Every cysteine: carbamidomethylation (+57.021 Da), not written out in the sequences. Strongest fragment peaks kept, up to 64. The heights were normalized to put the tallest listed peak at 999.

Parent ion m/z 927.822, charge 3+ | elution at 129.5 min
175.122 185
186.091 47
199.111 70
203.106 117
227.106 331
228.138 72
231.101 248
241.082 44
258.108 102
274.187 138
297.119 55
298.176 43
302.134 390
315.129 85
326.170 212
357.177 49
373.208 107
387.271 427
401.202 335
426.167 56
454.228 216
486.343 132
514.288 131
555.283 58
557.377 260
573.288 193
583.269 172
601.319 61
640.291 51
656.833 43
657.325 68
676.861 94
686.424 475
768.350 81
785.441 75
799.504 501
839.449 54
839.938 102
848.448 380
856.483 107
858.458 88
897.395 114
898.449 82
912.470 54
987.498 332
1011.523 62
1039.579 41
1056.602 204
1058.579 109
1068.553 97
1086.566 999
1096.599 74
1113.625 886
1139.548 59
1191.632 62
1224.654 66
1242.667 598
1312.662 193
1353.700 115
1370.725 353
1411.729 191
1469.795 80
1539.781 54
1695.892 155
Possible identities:
* TEAVISKEEVPEVQEGQEIEAVLVR (99%)
Modified residues: none
Elemental formula: C120H201N31O44
Calculated monoisotopic mass: 2780.4444 Da
Intensity explained: 80%
Cleavages seen: 18 of 24
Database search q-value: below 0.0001
Protein: Small ribosomal subunit protein bS1 (rpsA, O67462)
Organism: Aquifex aeolicus
Fragment ions: 258.108: internal-QE; 274.187: y2; 297.119: internal-QEG-H2O; 302.134: b3; 315.129: internal-QEG; 326.170: internal-EVP; 357.177: internal-EVQ; 373.208: a4; 387.271: y3; 401.202: b4; 454.228: internal-PEVQ; 486.343: y4; 514.288: b5; 557.377: y5; 583.269: internal-PEVQE; 601.319: b6; 640.291: internal-PEVQEG; 656.833: b12 2+; 676.861: y12-H2O 2+; 686.424: y6; 799.504: y7; 839.449: y15-H2O 2+; 839.938: y15-NH3 2+; 848.448: y15 2+; 858.458: b8; 987.498: b9; 1039.579: y9-NH3; 1056.602: y9; 1068.553: b10-H2O; 1086.566: b10; 1096.599: y10-NH3; 1113.625: y10; 1139.548: b21-H2O 2+; 1224.654: y11-H2O; 1242.667: y11; 1312.662: b12; 1353.700: y12-NH3; 1370.725: y12; 1411.729: b13; 1469.795: y13; 1539.781: b14; 1695.892: y15

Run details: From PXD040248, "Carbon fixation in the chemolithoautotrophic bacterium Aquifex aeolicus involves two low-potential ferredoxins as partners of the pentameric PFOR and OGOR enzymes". Sample from Aquifex aeolicus. Protein cleavage by trypsin. Mass spectrometer Q Exactive, fragmentation HCD.